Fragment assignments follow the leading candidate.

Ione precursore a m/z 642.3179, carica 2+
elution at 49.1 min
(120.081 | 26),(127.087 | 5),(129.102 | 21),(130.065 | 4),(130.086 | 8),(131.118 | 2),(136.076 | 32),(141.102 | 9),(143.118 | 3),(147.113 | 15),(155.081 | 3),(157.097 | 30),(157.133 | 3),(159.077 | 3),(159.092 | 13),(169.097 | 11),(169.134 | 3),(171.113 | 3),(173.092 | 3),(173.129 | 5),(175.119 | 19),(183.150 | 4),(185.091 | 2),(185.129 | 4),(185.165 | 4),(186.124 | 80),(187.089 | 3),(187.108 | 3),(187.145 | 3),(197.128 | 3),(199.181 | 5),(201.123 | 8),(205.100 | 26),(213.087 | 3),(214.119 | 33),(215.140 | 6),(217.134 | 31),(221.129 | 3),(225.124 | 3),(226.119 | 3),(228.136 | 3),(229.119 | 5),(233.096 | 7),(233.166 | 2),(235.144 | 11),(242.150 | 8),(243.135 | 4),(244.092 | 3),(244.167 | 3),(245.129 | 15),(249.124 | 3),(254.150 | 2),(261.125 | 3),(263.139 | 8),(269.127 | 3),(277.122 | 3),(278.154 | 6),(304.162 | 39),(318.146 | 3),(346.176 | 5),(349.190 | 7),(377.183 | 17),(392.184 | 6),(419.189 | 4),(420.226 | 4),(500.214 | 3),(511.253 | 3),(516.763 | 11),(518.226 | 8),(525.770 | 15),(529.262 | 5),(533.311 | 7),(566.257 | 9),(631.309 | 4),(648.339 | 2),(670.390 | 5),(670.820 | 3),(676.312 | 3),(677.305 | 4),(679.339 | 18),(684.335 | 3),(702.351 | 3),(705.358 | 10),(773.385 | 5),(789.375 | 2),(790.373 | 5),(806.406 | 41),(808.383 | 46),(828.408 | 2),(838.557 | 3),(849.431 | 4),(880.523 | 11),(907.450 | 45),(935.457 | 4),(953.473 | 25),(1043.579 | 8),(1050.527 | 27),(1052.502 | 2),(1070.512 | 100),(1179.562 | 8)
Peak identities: y1 = 175.119, y2 = 304.162, y3 = 419.189, y4 = 566.257, y5 = 679.339, y6 = 808.383, y7 = 907.450, y8 = 1070.512, b2 = 214.119, b3 = 377.183, y6-H2O = 790.373, y8-H2O = 1052.502, a2 = 186.124, a3 = 349.190, int VE-CO = 201.123, int EI-CO = 215.140, int EI-H2O = 225.124, int VE = 229.119, int VY-CO = 235.144, int EI = 243.135, int VY = 263.139, int YVE = 392.184, F immonium = 120.081, Y immonium = 136.076
Assignment: NVYVEIFDER
Confidence: 99%
Close rivals: none
Modified residues: none; Molecular formula: C58H86N14O19; Share of listed intensity explained: 50%; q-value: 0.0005; Neutral mass: 1282.621 Da; Residues the ladder does not order: N1-V2

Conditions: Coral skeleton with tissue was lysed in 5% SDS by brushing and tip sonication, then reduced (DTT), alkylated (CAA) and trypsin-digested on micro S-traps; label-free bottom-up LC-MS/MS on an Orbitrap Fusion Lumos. Conditions of this sample: organism: Meandrina meandrites; material: coral nubbin (tissue with skeleton). The protease used was trypsin. Analysis was carried out on Orbitrap Fusion Lumos.